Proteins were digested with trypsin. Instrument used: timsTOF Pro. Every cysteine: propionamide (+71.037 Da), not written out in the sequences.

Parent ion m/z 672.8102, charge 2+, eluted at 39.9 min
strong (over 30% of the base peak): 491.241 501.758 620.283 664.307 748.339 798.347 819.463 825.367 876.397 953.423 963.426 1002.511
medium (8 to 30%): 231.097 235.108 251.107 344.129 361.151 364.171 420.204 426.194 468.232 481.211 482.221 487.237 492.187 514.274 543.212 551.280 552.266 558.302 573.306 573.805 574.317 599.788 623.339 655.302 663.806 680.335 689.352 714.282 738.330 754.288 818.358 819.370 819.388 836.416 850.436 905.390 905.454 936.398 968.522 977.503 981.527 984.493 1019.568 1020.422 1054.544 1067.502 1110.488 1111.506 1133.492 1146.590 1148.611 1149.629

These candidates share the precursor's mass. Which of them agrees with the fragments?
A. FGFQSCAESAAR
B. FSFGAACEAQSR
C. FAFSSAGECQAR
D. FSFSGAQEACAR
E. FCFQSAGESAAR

FSFSGAQEACAR, listed as D.

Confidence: confident, 99%
Peak identities: b2 = 235.11; b3-H2O = 364.17; y3 = 420.20; y9^2 = 482.22; y4 = 491.24; y5 = 620.28; parent-H2O^2 = 663.81; y6 = 748.34; y7 = 819.37; y8 = 876.40; y9 = 963.43; y10 = 1110.49